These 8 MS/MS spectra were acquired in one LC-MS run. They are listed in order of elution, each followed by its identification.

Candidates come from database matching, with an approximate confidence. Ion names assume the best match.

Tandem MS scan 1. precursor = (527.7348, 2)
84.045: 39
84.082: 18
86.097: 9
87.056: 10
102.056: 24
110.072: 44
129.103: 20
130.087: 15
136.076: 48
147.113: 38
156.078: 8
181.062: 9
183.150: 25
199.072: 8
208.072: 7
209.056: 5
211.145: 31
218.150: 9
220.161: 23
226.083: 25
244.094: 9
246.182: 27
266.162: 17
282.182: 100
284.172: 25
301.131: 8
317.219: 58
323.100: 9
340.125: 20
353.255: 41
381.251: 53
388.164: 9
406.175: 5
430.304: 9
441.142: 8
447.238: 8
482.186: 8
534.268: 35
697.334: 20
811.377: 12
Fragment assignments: y1 (147.113); y2 (284.172); y3 (447.238); y4 (534.268); y5 (697.334); y6 (811.377); b2 (244.094); y1-H2O (129.103); y1-NH3 (130.087); y2-H2O (266.162); b2-H2O (226.083); b3-H2O (340.125); a1 (102.056); internal SYH (388.164); imm. E-H2O (84.045); imm. K-NH3 (84.082); imm. N (87.056); imm. H (110.072); imm. Y (136.076)
Suggested sequence: ENNYSYHK
Certainty: confident, 99%
Monoisotopic mass: 1053.4516 Da | Matched intensity: 49% | Source protein: Sodium/potassium-transporting ATPase subunit beta-2 (nrv2, Q24048) | Observed mass: 1053.455 Da | Order taken from the database: E1-N2

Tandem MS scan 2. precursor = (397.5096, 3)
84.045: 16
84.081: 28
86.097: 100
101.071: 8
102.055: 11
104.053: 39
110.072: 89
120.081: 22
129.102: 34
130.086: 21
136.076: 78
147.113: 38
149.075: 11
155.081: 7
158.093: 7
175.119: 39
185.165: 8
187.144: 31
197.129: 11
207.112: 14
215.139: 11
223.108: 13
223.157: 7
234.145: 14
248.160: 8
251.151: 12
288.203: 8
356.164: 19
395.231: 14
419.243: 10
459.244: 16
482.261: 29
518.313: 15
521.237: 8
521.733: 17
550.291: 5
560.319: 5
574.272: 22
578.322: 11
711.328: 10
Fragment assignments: y1 (175.119); y3 (459.244); y4 (574.272); y5 (711.328); y5++ (356.164); y1-NH3 (158.093); y8-H2O++ (521.237); y8-NH3++ (521.733); imm. Q-NH3 (84.045); imm. Q (101.071); imm. M (104.053); imm. H (110.072); imm. F (120.081); imm. Y (136.076)
Suggested sequence: MQGYHDFHR
Certainty: probable, 95%
Monoisotopic mass: 1189.5087 Da | Matched intensity: 45% | Observed mass: 1189.507 Da | Order taken from the database: M1-Y4, F7-H8

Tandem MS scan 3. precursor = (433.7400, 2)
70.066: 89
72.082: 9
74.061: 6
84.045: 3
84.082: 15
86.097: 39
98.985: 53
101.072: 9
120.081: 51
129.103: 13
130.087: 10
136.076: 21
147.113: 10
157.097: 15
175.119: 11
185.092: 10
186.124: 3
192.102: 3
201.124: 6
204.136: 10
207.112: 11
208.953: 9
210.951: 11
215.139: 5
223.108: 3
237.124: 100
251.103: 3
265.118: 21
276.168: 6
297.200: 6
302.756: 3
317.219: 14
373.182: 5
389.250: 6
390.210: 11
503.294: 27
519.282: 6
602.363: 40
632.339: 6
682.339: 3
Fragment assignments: y1 (175.119); y2 (276.168); y3 (390.210); y4 (503.294); y5 (602.363); b2 (265.118); y3-NH3 (373.182); a1 (74.061); a2 (237.124); imm. V (72.082); imm. L/I (86.097); imm. Y (136.076)
Suggested sequence: TYVINTR
Certainty: confident, 98%
Monoisotopic mass: 865.4658 Da | Matched intensity: 43% | Source protein: Ryanodine receptor (RyR, Q24498) | Observed mass: 865.465 Da | Order taken from the database: T1-Y2

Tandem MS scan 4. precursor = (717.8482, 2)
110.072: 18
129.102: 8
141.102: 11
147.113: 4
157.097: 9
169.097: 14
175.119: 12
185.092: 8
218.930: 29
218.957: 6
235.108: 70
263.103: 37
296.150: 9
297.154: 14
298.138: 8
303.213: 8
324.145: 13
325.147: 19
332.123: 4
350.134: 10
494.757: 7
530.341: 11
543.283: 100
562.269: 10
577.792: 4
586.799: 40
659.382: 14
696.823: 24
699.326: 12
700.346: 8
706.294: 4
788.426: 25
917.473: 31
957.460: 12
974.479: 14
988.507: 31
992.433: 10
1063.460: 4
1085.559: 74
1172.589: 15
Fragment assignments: y1 (147.113); y2 (303.213); y4 (530.341); y5 (659.382); y6 (788.426); y7 (917.473); y8 (988.507); y8++ (494.757); y9 (1085.559); y9++ (543.283); y10 (1172.589); y10++ (586.799); b2 (263.103); b3 (350.134); y1-H2O (129.102); y10-H2O++ (577.792); b3-H2O (332.123); a2 (235.108); internal PA-CO (141.102); internal SP-CO (157.097); internal PA (169.097); internal SP (185.092); internal PAE (298.138)
Suggested sequence: DFSPAEEEQVRK
Certainty: confident, 99%
Monoisotopic mass: 1433.6787 Da | Matched intensity: 71% | Source protein: GEO01111p1 (SkpA, O77430) | Observed mass: 1433.682 Da | Order taken from the database: D1-F2, Q9-V10

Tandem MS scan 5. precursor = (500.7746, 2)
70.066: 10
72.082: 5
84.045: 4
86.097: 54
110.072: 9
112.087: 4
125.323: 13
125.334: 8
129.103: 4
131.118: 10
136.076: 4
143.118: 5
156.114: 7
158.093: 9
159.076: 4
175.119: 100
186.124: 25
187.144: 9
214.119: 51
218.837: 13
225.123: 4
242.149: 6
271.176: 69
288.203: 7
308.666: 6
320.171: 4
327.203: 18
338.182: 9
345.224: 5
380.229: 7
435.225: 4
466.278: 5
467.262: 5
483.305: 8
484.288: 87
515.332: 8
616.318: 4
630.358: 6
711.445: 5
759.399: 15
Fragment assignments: y1 (175.119); y3 (345.224); y5 (515.332); y6 (630.358); y7 (759.399); b2 (242.149); y1-NH3 (158.093); y8-H2O++ (435.225); b2-NH3 (225.123); imm. V (72.082); imm. E-H2O (84.045); imm. L/I (86.097); imm. R-NH3 (112.087)
Suggested sequence: LQEDAVLGR
Certainty: confident, 98%
Monoisotopic mass: 999.5349 Da | Matched intensity: 36% | Source protein: SET and MYND domain containing, arthropod-specific, member 3, isoform C (SmydA-3, M9NCT1) | Observed mass: 999.535 Da | Order taken from the database: L1-Q2, A5-V6, L7-G8

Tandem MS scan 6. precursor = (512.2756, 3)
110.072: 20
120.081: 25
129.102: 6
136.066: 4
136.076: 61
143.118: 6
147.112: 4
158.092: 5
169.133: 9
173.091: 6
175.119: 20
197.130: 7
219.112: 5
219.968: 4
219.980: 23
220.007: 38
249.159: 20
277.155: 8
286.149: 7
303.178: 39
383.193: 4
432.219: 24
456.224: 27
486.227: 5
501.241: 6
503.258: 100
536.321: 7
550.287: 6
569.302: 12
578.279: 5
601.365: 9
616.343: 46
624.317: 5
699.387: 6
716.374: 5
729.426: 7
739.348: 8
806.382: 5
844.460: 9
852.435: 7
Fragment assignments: y1 (175.119); y2 (303.178); y3 (432.219); y4 (503.258); y5 (616.343); y6 (729.426); y7 (844.460); b2 (277.155); b5 (578.279); b7 (806.382); y1-NH3 (158.092); y2-NH3 (286.149); y4-NH3 (486.227); a2 (249.159); a5 (550.287); internal TA (173.091); imm. Y (136.076)
Suggested sequence: IYETALDLLAEQR
Certainty: confident, 99%
Monoisotopic mass: 1533.8039 Da | Matched intensity: 60% | Source protein: Small ribosomal subunit protein mS23 (mRpS23, Q8IP62) | Observed mass: 1533.805 Da | Order taken from the database: I1-Y2, E3-A5

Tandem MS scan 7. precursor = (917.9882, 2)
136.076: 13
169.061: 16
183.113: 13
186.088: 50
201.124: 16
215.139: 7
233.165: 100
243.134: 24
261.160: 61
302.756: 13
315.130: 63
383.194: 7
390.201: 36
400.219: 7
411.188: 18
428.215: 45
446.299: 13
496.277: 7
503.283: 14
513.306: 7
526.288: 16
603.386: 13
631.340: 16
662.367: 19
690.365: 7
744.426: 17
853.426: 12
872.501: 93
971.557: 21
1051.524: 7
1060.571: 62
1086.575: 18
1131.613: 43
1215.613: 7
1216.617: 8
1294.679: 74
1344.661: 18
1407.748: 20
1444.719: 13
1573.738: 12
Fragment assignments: y4 (446.299); y6 (662.367); y8 (872.501); y10 (1060.571); y11 (1131.613); y12 (1294.679); y13 (1407.748); b2 (186.088); b3 (315.130); b4 (428.215); b2-NH3 (169.061); b4-NH3 (411.188); a4 (400.219); internal IS-H2O (183.113); internal IS (201.124); internal EL-CO (215.139); internal EL (243.134); internal PISEV (526.288); imm. Y (136.076)
Suggested sequence: GQELIYAGMPISEVLSK
Certainty: confident, 99%
Monoisotopic mass: 1833.9546 Da | Matched intensity: 60% | Observed mass: 1833.962 Da | Order taken from the database: G1-Q2, G8-M9, P10-I11, S12-E13, V14-K17

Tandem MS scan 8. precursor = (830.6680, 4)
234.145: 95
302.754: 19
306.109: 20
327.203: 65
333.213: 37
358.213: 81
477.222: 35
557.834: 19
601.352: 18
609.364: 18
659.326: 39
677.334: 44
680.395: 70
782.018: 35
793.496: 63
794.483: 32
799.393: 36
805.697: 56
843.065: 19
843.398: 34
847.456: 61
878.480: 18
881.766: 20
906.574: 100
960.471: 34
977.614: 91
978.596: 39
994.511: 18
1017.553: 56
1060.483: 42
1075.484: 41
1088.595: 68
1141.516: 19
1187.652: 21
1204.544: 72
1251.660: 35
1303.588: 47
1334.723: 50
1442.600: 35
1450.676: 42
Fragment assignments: y2 (234.145); y3 (333.213); y5 (609.364); y6 (680.395); y7 (793.496); y8 (906.574); y9 (977.614); y10++ (557.834); y11++ (601.352); y23+++ (881.766); b4 (477.222); b6 (677.334); b22+++ (843.065); b6-H2O (659.326); b22+++ M+1 (843.398)
Suggested sequence: NPQHTVPTLEDDGHYIWDSHAIIAYLVSK
Certainty: probable, 90%
Monoisotopic mass: 3318.6309 Da | Matched intensity: 40% | Observed mass: 3318.643 Da | Order taken from the database: N1-H4, T5-V6, P7-D18, Y25-L26, S28-K29

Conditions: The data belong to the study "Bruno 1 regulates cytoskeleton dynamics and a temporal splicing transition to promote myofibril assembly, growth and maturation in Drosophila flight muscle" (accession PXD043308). The analysed material came from Drosophila melanogaster. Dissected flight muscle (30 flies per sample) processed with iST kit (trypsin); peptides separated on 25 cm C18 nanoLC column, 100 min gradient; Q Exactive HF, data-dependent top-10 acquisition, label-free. Sample conditions: material: flight muscle. Cleavage enzyme: trypsin. Acquisition details: instrument Q Exactive HF, fragmentation HCD.